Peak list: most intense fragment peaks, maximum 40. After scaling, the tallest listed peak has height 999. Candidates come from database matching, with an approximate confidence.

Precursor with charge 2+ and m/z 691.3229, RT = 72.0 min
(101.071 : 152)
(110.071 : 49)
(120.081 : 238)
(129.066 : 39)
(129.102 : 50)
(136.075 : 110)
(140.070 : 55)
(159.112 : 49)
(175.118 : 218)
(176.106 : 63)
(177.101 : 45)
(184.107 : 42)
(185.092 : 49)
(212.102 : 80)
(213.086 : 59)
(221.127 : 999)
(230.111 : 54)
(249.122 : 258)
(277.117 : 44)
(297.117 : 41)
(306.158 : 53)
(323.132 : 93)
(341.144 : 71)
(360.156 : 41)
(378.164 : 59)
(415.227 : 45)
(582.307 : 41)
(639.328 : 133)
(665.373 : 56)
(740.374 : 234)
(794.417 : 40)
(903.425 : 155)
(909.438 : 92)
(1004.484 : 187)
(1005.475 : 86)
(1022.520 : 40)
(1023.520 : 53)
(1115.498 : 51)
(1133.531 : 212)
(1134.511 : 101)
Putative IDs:
  TFETYTGYLMR, 99%
Error: -5.2 ppm
Bonds covered: 8 of 10
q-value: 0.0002
From protein: Lipoprotein (NITMOv2_3178, A0A0K2GG27)
Location: 79-89
Species: Nitrospira moscoviensis
Stretches of unproven order: T1-F2, Y8-L9
Peak identities: 221.13 a2, 249.12 b2, 120.08 imm. F, 740.37 y6, 175.12 y1, 1133.53 y9, 1004.48 y8, 903.43 y7, 639.33 y5, 136.08 imm. Y, 378.16 b3, 306.16 y2, 277.12 internal FE, 582.31 y4, 360.16 b3-H2O

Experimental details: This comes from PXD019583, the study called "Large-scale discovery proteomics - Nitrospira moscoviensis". The material is from Nitrospira moscoviensis. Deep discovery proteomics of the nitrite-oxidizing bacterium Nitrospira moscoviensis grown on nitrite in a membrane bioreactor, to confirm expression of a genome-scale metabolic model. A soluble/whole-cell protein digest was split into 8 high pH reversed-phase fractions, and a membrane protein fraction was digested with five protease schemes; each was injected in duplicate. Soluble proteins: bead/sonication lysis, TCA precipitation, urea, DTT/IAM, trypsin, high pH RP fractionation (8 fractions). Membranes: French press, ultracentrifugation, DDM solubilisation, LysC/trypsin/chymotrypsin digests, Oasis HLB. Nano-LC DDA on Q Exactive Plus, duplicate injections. Sample details: run type: fraction series; strain: M-1; genome: NZ_CP011801.1; material: cells; medium: NOB mineral salts medium with nitrite; setting: membrane bioreactor, steady state; extract: soluble protein fraction, high pH reversed-phase fractionated; fraction: high pH fraction 5. The digestion used trypsin.